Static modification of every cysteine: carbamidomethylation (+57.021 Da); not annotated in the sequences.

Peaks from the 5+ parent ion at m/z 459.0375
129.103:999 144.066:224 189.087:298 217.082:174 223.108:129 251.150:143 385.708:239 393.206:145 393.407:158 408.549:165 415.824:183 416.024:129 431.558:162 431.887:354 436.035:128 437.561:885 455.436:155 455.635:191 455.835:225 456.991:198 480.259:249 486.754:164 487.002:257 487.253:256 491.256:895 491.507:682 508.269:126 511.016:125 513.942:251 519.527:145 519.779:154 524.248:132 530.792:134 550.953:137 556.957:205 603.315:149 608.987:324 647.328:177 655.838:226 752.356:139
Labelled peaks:
m/z 530.792: y9++
m/z 408.549: y10+++
m/z 655.838: y11++
m/z 437.561: y11+++
m/z 480.259: y12+++
m/z 513.942: y13+++
m/z 556.957: y14+++
m/z 608.987: y16+++
m/z 393.206: y17^5
m/z 415.824: y18^5
m/z 436.035: y19^5
m/z 217.082: b2
m/z 524.248: b5
m/z 752.356: b7
m/z 491.256: b9++
m/z 603.315: y10-H2O++
m/z 647.328: y11-NH3++
m/z 189.087: a2
m/z 455.436: parent-H2O^5
m/z 455.635: parent-NH3^5
m/z 251.150: LH internal
m/z 393.407: y17^5 isotope
m/z 416.024: y18^5 isotope
m/z 455.835: parent-NH3^5 isotope
Sequences that fit:
- DTLHGVETKSYGSGERRRSR | high
Theoretical neutral mass: 2290.1527 Da
Mass error: -0.7 ppm
Intensity explained: 57%
Cleavages seen: 11 of 19
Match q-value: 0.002
Protein match: Cleavage and polyadenylation specificity factor subunit 6 (LOC113500207, A0A7E5W943)
Location: 585-604
Termini: one end was not made by the enzyme

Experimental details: Source species: Trichoplusia ni. Sample details: strain: High Five cells; material: purified recombinant human UBR4/KCMF1/CALM1 complex with copurified insect proteins; extract: HisTrap affinity and size-exclusion purification. Proteolysis was carried out with Asp-N. The spectra come from Orbitrap Exploris 480, and fragmentation was by HCD.